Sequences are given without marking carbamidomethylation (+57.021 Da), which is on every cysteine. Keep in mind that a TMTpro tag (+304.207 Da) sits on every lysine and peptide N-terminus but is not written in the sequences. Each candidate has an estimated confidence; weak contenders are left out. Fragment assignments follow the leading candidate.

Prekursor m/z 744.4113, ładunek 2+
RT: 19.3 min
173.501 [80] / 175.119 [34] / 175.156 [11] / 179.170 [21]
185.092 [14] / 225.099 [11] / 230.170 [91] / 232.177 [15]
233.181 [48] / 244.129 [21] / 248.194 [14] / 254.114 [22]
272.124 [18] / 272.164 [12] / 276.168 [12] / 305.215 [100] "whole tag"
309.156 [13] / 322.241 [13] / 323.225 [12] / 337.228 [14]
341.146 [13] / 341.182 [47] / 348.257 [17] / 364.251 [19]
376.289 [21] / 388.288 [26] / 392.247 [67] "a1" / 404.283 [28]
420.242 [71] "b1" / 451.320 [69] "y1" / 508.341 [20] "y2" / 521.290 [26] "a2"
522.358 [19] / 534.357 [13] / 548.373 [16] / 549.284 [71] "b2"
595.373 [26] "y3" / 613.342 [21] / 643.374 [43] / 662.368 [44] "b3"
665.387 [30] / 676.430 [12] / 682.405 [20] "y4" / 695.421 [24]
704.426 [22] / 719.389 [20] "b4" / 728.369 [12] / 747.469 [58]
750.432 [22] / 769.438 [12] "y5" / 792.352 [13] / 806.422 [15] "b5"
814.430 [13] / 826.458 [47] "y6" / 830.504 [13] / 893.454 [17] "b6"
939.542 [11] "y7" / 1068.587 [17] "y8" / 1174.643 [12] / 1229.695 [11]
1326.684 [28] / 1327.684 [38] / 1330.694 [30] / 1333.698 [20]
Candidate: DEIGSSSGK [confident]
PTMs: only the fixed ones; Calculated monoisotopic mass: 1486.8124 Da; Backbone bonds with an ion: 8 of 8; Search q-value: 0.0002; Protein: LysM and putative peptidoglycan-binding domain-containing protein 1 (Lysmd1, Q5HZA4); Protein positions: 115-123; Taxon: Rattus norvegicus

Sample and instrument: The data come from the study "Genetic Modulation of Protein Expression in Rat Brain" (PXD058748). Organism of origin: Rattus norvegicus. Experimental condition: material: whole brain. The peptides come from proteins digested with trypsin. Tandem mass spectra were obtained on Orbitrap Fusion by means of HCD fragmentation.